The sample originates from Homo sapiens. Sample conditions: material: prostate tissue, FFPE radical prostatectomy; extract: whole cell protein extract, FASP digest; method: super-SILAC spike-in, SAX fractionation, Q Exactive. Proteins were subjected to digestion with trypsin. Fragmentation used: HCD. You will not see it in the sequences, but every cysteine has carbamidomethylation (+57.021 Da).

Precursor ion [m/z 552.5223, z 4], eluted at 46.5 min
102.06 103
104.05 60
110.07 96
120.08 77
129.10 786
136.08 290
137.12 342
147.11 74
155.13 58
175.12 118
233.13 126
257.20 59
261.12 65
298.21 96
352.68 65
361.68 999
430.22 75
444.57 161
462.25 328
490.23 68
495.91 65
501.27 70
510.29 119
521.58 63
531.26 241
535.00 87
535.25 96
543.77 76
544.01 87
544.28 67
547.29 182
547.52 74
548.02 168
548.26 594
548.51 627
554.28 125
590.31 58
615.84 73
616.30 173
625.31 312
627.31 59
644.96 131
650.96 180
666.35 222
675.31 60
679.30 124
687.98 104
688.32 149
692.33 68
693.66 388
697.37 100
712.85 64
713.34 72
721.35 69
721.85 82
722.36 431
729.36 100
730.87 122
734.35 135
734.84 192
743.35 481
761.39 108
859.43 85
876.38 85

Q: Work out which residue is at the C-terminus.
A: R = arginine.

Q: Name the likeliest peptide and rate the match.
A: KKEDDMETKKDHPYTWR, 0.99

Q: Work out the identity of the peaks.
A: 102.06 = imm. E | 104.05 = imm. M | 110.07 = imm. H | 129.10 = b2²⁺ | 136.08 = imm. Y | 175.12 = y1 | 233.13 = internal PY-CO | 257.20 = b2 | 261.12 = internal PY | 352.68 = y5-H2O²⁺ | 361.68 = y5²⁺ | 430.22 = y6²⁺ | 444.57 = y10³⁺ | 462.25 = y3 | 490.23 = internal METK | 495.91 = b12³⁺ | 501.27 = b4 | 531.26 = y12³⁺ | 548.26 = precursor-NH3⁴⁺ | 548.51 = precursor-NH3⁴⁺ isotope | 625.31 = y4 | 650.96 = y15³⁺ | 666.35 = y10²⁺ | 693.66 = y16³⁺ | 722.36 = y5 | 730.87 = y11²⁺ | 734.35 = b12-H2O²⁺ | 734.84 = b12-NH3²⁺ | 743.35 = b12²⁺ | 876.38 = b7

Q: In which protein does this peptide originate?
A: Protein phosphatase methylesterase 1 (PPME1, Q9Y570), residues 272 to 288.

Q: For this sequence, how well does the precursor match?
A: Compared with the calculated m/z (552.5192), the error amounts to +5.6 ppm.